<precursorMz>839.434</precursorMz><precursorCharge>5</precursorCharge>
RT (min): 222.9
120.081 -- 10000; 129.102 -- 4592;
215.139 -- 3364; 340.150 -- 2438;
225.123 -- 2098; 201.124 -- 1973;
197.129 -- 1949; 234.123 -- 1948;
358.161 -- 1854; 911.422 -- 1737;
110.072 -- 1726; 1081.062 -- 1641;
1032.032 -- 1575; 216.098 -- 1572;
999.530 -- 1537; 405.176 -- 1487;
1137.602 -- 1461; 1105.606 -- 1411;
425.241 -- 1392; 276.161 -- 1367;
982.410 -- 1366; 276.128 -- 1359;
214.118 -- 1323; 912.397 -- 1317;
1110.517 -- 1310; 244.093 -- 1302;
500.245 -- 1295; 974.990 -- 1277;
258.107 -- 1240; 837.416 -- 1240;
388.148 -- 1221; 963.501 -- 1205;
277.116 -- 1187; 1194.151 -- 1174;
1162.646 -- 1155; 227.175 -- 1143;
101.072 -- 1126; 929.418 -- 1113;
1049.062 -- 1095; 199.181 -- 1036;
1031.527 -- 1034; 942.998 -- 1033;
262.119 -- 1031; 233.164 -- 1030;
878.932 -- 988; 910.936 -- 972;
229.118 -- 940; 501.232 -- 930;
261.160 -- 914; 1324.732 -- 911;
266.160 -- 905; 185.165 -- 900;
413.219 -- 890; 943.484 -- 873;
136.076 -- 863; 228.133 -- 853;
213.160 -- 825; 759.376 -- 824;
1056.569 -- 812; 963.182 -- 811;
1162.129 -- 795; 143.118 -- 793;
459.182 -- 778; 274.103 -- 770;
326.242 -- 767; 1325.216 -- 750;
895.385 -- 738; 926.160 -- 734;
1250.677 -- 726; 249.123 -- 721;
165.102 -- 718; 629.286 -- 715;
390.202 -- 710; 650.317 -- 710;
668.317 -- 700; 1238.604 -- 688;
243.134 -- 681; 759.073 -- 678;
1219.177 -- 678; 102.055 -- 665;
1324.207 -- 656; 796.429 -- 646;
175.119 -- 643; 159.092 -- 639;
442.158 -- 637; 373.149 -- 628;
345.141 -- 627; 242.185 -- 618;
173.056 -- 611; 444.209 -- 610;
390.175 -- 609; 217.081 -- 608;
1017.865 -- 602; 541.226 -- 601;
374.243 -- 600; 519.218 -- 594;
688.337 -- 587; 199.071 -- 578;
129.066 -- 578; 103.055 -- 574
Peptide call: ELDINTDGAVNFQEFLILVIKM[+15.9949]GVAAHKKSHEESHKE [high, 99%]
PTMs: oxidation on M22
Monoisotopic mass: 4192.1263 Da
Matched intensity: 76%
Backbone bonds with an ion: 24 of 36
Neutral mass: 4192.134 Da
Residues whose order the peaks leave open: E1-L2, I4-A9, V10-N11, F12-Q13, G23-V24, H31-E32, K36-E37
Fragment matches: y2 = 276.16, y3 = 413.22, y4 = 500.25, y5 = 629.29, y7 = 895.39, y8 = 982.41, y9 = 1110.52, y10 = 1238.60, y11 2+ = 688.34, y13 2+ = 759.38, y15 2+ = 837.42, y16 2+ = 910.94, y17 2+ = 974.99, y17 3+ = 650.32, y18 2+ = 1031.53, y19 2+ = 1081.06, y20 2+ = 1137.60, y21 2+ = 1194.15, y21 3+ = 796.43, y22 2+ = 1250.68, y23 2+ = 1324.21, y24 3+ = 926.16, y26 3+ = 1017.87, b2 = 243.13, b3 = 358.16, b9 = 929.42, y16-CH4SO 2+ = 878.93, y18-CH4SO 2+ = 999.53, y19-CH4SO 2+ = 1049.06, y20-CH4SO 2+ = 1105.61, b2-H2O = 225.12, b3-H2O = 340.15, b6-H2O = 668.32, b9-H2O = 911.42, b9-NH3 = 912.40, a1 = 102.06, a2 = 215.14, internal GA = 129.07, internal DG = 173.06, internal LV-CO = 185.17, internal TD-H2O = 199.07, internal LI-CO = 199.18, internal LD-CO = 201.12, internal LV = 213.16, internal VN = 214.12, internal NT = 216.10, internal TD = 217.08, internal LI = 227.18, internal IN = 228.13, internal LD = 229.12, internal FL-CO = 233.16, internal NF-CO = 234.12, internal IK = 242.19, internal DGA = 244.09, internal EF-CO = 249.12, internal QE = 258.11, internal FL = 261.16, internal NF = 262.12, internal HK = 266.16, internal TDG = 274.10, internal EF = 277.12, internal ILV = 326.24, internal TDGA = 345.14, internal FLI = 374.24, internal NFQ = 390.18, internal EFL = 390.20, internal FQE = 405.18, internal DINT = 444.21, internal NFQE = 519.22, immonium Q = 101.07, immonium H = 110.07, immonium F = 120.08, y18 2+ isotope = 1032.03

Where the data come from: The sample was obtained from Homo sapiens. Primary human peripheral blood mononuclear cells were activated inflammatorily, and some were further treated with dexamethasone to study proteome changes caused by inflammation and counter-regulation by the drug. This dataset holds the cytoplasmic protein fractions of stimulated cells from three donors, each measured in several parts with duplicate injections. Sample details: material: peripheral blood mononuclear cells; treatment: inflammatory stimulation; extract: cytoplasmic protein fraction; method: Q Exactive, shotgun LC-MS/MS. Precursor fragmentation: HCD.